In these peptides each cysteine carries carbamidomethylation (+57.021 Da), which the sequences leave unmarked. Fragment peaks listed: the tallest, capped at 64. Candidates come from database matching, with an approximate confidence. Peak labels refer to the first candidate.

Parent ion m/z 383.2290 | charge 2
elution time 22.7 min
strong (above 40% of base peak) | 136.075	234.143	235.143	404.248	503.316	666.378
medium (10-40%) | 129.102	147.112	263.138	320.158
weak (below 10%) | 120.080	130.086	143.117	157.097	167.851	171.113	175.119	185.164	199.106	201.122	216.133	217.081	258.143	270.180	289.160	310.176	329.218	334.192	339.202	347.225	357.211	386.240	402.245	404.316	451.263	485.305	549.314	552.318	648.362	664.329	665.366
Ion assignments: 147.112: y1 +K, 234.143: y2 +S, 347.225: y3 +L, 404.248: y4 +G, 503.316: y5 +V, 666.378: y6 +Y, 263.138: b2 +VY, 129.102: y1-H2O, 130.086: y1-NH3, 216.133: y2-H2O, 329.218: y3-H2O, 386.240: y4-H2O, 485.305: y5-H2O, 648.362: y6-H2O, 235.143: a2, 143.117: int(GL-CO), 157.097: int(VG), 171.113: int(GL), 201.122: int(LS), 258.143: int(GLS), 270.180: int(VGL), 320.158: int(YVG), 357.211: int(VGLS), 136.075: imm Y
Best match: VYVGLSK, 0.99
Mods: none
Chemical formula: C36H60N8O10
Calculated mass: 764.4432 Da
Explained intensity: 92%
Backbone bonds with an ion: 6 of 6
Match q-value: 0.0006
Source protein: Chromatin-remodeling complex ATPase chain isw-1 (isw-1, P41877)
Protein positions: 364-370
Precursor neutral mass: 764.443 Da
Residues whose order the peaks leave open: none

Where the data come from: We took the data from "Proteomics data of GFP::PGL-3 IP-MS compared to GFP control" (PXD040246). Organism: Caenorhabditis elegans. Sample conditions: material: embryos; treatment: heat stress (26 °C); extract: GFP-Trap immunoprecipitation. Proteins were digested with trypsin. For these measurements the instrument was Orbitrap Exploris 480 and fragmentation was done by HCD.